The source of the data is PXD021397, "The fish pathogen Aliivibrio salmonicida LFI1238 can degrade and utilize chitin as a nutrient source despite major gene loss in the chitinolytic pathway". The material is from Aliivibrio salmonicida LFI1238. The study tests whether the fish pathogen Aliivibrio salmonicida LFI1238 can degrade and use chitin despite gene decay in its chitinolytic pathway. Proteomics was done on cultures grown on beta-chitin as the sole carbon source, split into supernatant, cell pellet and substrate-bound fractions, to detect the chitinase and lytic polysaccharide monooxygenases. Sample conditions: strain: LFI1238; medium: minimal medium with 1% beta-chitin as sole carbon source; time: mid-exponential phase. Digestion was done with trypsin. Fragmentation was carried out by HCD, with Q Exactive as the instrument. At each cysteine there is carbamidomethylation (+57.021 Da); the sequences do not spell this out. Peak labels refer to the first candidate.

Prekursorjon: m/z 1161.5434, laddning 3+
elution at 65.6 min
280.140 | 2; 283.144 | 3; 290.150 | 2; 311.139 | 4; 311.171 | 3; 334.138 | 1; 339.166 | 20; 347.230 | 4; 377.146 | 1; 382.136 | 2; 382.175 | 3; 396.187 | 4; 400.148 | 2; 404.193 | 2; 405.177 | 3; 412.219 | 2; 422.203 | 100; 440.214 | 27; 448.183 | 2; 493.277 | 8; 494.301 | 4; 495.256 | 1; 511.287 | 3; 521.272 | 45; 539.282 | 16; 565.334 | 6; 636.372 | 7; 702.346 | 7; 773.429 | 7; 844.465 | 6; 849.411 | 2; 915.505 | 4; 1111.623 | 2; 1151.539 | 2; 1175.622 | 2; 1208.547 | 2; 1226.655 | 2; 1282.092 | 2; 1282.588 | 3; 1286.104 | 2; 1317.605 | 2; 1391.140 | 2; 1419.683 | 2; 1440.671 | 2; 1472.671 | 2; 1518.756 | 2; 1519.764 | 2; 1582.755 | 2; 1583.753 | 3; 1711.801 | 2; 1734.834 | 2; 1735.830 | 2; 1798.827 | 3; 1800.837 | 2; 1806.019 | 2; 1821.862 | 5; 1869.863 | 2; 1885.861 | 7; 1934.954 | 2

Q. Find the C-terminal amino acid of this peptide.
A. K, that is, lysine.

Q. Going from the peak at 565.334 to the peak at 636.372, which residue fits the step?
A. The two peaks differ by 71.038; this matches alanine (A), residue mass 71.037.

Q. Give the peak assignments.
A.
- y(3) +LSK, 347.23
- y(4) +F, 494.30
- y(5) +A, 565.33
- y(6) +A, 636.37
- y(7) +H, 773.43
- y(8) +A, 844.47
- y(9) +A, 915.51
- y(11) +M(ox)L, 1175.62
- y(13) +ED, 1419.68
- y(14) +Y, 1582.76
- y(15) +E, 1711.80
- y(16) +S, 1798.83
- y(17) +S, 1885.86
- y(22)++, 1208.55
- y(23)++ +F, 1282.09
- y(24)++ +A, 1317.61
- y(25)++ +F, 1391.14
- y(26)++ +Y, 1472.67
- b(3) +(pyro)-QVQ, 339.17
- b(4) +T, 440.21
- b(5) +V, 539.28
- b(6) +Y, 702.35
- b(7) +F, 849.41
- y(11)-CH4SO, 1111.62
- y(12)-CH4SO, 1226.66
- y(14)-CH4SO, 1518.76
- y(16)-CH4SO, 1734.83
- y(17)-CH4SO, 1821.86
- y(18)-CH4SO, 1934.95
- y(26)-CH4SO++, 1440.67
- b(4)-H2O, 422.20
- b(5)-H2O, 521.27
- a(3), 311.17
- a(4), 412.22
- a(5), 511.29
- int AAH, 280.14
- int YF-CO, 283.14
- int AAF, 290.15
- int YF, 311.14
- int AFD, 334.14
- int FDN, 377.15
- int YFA, 382.18
- int AFDN, 448.18
- y(23)++ isotope, 1282.59
- y(14)-CH4SO isotope, 1519.76
- y(14) isotope, 1583.75
- y(16)-CH4SO isotope, 1735.83

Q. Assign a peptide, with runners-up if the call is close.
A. (pyro)-QVQTVYFAFDNSTISSEYEDM(ox)LAAHAAFLSK
Assignment confidence: very strong